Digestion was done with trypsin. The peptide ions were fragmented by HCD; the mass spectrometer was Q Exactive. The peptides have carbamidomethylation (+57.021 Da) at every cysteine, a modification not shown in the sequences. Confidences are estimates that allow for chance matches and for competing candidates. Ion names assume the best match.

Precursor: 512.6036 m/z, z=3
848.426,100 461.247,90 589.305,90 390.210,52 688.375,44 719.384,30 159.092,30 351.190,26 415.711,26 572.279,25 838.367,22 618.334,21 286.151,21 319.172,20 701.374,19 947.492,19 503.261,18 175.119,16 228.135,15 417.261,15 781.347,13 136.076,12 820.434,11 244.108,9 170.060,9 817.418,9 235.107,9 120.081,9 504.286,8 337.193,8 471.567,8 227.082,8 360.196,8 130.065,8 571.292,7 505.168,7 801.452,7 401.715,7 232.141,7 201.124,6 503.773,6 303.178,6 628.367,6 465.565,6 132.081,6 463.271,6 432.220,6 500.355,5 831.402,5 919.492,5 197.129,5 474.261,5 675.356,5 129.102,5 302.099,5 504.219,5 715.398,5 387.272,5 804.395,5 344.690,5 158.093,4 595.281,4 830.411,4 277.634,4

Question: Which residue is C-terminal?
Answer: Arginine [R].

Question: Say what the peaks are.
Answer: 120.081 F immonium; 158.093 y1-NH3; 175.119 y1; 201.124 internal LS; 228.135 internal VQ; 232.141 y2; 286.151 y6-H2O^2+; 319.172 y3; 344.690 y7^2+; 351.190 b6-H2O^2+; 360.196 b6^2+; 390.210 y4; 415.711 b7-H2O^2+; 417.261 b3; 461.247 y5; 571.292 y6-H2O; 572.279 y6-NH3; 589.305 y6; 618.334 b5; 688.375 y7; 701.374 b6-H2O; 719.384 b6; 817.418 y8; 820.434 a7; 830.411 b7-H2O; 831.402 b7-NH3; 848.426 b7; 947.492 b8

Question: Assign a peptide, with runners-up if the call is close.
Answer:
- RFLSNTEVQAASGR (99%)

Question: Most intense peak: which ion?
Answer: The ion observed at m/z 848.426 is b7. It represents the first 7 residues (RFLSNTE), charge 1+.

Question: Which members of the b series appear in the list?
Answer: b3, b5, b6, b7 and b8.